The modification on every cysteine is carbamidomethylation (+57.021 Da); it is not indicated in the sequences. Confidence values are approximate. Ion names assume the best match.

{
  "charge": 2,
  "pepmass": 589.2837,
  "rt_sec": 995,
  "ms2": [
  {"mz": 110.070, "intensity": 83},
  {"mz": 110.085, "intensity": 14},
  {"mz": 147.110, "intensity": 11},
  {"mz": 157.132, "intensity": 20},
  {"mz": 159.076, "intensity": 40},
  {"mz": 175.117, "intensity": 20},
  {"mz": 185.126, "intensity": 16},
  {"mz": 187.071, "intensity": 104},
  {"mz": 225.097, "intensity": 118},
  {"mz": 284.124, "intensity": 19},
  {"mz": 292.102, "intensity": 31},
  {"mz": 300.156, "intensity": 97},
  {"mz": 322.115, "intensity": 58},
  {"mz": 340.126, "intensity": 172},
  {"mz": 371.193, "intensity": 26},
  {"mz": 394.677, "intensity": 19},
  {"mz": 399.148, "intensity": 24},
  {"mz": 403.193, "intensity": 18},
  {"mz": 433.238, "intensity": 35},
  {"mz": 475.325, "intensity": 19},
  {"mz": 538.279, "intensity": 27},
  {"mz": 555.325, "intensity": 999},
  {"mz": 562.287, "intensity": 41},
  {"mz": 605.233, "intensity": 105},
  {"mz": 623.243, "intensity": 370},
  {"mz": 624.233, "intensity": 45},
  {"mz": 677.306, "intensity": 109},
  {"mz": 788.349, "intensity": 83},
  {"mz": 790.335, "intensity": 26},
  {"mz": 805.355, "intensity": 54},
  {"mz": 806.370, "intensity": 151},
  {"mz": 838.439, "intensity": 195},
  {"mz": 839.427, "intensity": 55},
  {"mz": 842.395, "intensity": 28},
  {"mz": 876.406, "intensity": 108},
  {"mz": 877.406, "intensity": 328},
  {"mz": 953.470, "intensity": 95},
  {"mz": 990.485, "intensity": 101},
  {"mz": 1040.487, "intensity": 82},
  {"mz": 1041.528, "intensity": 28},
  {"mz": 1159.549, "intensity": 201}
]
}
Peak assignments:
imm H 110.070
y1+ 175.117
b2+ 225.097
int(DPA) 284.124
b3-H2O+ 322.115
b3+ 340.126
y7++ 371.193
int(DPAD) 399.148
y5+ 555.325
b6-H2O+ 605.233
b6+ 623.243
y8+ 838.439
y9+ 953.470
y10+ 1040.487
Assignment: HSDPADPPSVR
Est. probability: 99%
Next best: none close
Molecular formula: C49H76N16O18 | Theoretical neutral mass: 1176.5523 Da | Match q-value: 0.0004 | Measured neutral mass: 1176.553 Da | Stretches of unproven order: A5-D6, P7-V10
Probable second peptide in the scan: GELAQDEANTK/2 at m/z 588.28, with b2+ 187.071, b3+ 300.156, y4+ 433.238, y6+ 677.306, y8+ 876.406

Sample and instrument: Material from Drosophila melanogaster was analysed. Proteolysis was carried out with trypsin. These spectra were measured on Orbitrap Fusion Lumos.